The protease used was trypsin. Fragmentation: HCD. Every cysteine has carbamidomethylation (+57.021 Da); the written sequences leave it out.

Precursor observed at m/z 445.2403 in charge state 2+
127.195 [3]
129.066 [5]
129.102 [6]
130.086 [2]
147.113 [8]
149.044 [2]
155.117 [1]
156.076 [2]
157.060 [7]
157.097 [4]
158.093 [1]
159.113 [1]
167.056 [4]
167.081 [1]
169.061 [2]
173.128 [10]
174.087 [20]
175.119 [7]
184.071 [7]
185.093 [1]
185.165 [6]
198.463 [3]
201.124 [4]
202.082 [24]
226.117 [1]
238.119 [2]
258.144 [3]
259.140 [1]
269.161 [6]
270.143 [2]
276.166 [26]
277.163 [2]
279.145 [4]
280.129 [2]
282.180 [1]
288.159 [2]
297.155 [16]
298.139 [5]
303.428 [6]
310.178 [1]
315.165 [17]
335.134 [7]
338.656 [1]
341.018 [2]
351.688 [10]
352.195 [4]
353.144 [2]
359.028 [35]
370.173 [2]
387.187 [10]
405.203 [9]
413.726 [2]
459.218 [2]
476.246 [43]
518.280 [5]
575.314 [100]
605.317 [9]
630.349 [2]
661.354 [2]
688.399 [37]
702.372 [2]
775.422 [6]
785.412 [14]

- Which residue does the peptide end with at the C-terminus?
  Arginine, written R.

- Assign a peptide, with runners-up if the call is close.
    NSIVAETR | 99%

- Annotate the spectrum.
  {"y(1)-NH3": 158.093, "internal-SI-CO": 173.128, "a(2)": 174.087, "y(1)": 175.119, "b(2)-H2O": 184.071, "internal-SI": 201.124, "b(2)": 202.082, "y(2)-NH3": 259.140, "y(2)": 276.166, "y(5) 2+": 288.159, "b(3)-H2O": 297.155, "b(3)-NH3": 298.139, "b(3)": 315.165, "y(4)-NH3": 459.218, "y(4)": 476.246, "y(5)": 575.314, "y(6)": 688.399}